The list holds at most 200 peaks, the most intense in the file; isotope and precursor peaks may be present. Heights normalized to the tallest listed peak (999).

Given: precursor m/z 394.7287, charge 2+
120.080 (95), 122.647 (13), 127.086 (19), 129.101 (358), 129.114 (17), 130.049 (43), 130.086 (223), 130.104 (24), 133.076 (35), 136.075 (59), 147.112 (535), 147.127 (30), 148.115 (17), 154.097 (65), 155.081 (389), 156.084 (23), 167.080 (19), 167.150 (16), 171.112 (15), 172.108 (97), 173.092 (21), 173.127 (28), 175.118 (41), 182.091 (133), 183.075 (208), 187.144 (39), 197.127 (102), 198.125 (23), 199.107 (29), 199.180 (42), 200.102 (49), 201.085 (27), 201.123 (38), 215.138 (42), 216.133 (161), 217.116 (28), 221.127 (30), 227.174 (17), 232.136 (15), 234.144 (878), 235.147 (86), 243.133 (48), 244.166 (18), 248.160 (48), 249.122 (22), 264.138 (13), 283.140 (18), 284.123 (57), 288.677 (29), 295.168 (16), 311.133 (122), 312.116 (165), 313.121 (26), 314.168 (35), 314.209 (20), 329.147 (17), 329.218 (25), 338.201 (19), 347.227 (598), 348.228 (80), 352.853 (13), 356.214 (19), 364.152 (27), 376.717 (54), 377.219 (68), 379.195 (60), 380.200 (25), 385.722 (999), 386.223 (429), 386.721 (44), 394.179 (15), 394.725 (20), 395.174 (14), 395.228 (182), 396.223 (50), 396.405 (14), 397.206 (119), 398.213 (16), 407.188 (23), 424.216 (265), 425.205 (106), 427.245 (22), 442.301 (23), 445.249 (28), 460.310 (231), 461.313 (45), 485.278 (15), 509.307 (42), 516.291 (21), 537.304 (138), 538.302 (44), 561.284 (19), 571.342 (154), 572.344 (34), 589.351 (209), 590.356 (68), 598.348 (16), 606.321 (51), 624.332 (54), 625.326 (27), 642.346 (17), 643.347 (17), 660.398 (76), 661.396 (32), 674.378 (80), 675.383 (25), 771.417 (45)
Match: QAEILSK (firm, 98%)
Modified residues: none | Monoisotopic mass: 787.4440 Da | Matched intensity: 72% | Backbone bonds with an ion: 5 of 6 | Protein match: Single-stranded DNA-binding protein, mitochondrial (mtss-1, P34496) | Location: 111-117 | Protein's organism: Caenorhabditis elegans | Precursor neutral mass: 787.443 Da
Fragment ions: 129.101: y1-H2O; 130.086: y1-NH3; 147.112: y1; 148.115: y1 isotope; 172.108: a2; 173.092: internal AE-CO; 173.127: internal LS-CO; 182.091: b2-H2O; 183.075: b2-NH3; 199.180: internal IL-CO; 200.102: b2; 201.085: internal AE; 201.123: internal LS; 215.138: internal EI-CO; 216.133: y2-H2O; 217.116: y2-NH3; 227.174: internal IL; 234.144: y2; 235.147: y2 isotope; 243.133: internal EI; 311.133: b3-H2O; 312.116: b3-NH3; 313.121: b3-NH3 isotope; 314.168: internal AEI; 329.147: b3; 329.218: y3-H2O; 347.227: y3; 348.228: y3 isotope; 356.214: internal EIL; 385.722: precursor-H2O^2+; 386.223: precursor-H2O^2+ isotope; 386.721: precursor-H2O^2+ 2nd isotope; 394.725: precursor^2+; 424.216: b4-H2O; 425.205: b4-NH3; 442.301: y4-H2O; 460.310: y4; 461.313: y4 isotope; 537.304: b5-H2O; 571.342: y5-H2O; 572.344: y5-H2O isotope; 589.351: y5; 590.356: y5 isotope; 624.332: b6-H2O; 642.346: b6

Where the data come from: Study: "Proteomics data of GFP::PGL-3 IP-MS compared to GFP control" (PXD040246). The sample was sourced from Caenorhabditis elegans. Sample details: material: embryos; treatment: heat stress (26 °C); extract: GFP-Trap immunoprecipitation. Proteins were proteolysed with trypsin. Note that the data were acquired on Orbitrap Exploris 480 with HCD fragmentation.